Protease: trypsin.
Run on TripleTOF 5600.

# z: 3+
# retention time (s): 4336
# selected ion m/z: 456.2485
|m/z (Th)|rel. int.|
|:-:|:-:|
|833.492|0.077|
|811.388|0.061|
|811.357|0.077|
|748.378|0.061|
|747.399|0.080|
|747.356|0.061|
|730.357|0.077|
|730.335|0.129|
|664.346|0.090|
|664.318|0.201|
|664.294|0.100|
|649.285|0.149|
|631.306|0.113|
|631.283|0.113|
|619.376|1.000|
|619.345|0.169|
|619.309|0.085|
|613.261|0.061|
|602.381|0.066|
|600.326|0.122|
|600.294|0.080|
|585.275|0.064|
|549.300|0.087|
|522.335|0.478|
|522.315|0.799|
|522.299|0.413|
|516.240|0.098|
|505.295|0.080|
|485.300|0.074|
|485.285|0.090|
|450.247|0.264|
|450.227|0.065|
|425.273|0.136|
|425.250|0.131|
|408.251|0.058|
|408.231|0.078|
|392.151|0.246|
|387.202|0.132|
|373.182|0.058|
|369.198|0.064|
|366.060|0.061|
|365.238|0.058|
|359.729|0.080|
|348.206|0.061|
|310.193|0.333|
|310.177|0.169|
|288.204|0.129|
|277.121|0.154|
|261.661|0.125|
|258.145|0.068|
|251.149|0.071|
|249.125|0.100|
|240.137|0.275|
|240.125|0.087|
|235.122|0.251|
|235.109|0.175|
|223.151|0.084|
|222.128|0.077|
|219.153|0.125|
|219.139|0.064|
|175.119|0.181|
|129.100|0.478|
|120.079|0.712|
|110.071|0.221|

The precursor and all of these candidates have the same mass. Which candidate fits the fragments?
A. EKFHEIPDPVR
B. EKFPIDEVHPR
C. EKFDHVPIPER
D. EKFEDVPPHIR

Answer: D (EKFEDVPPHIR). The matched b and y ions number 3 for A, 4 for B, 3 for C and 13 for D.

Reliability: very high, 99%
Annotation: H immonium = 110.071 | F immonium = 120.079 | y_1 = 175.119 | internal PH = 235.122 | b_2-H2O = 240.137 | internal FE-CO = 249.125 | internal HI = 251.149 | b_2 = 258.145 | y_4^2 = 261.661 | internal FE = 277.121 | y_2 = 288.204 | y_5^2 = 310.193 | internal PHI = 348.206 | y_6^2 = 359.729 | b_3-H2O = 387.202 | internal FED = 392.151 | y_3-NH3 = 408.231 | y_3 = 425.273 | precursor-H2O^3 = 450.247 | y_4-NH3 = 505.295 | b_4-H2O = 516.240 | y_4 = 522.315 | y_10^2 = 619.345 | y_5 = 619.376 | b_5-H2O = 631.283 | b_5 = 649.285 | b_6-H2O = 730.335 | b_6 = 748.378 | y_7 = 833.492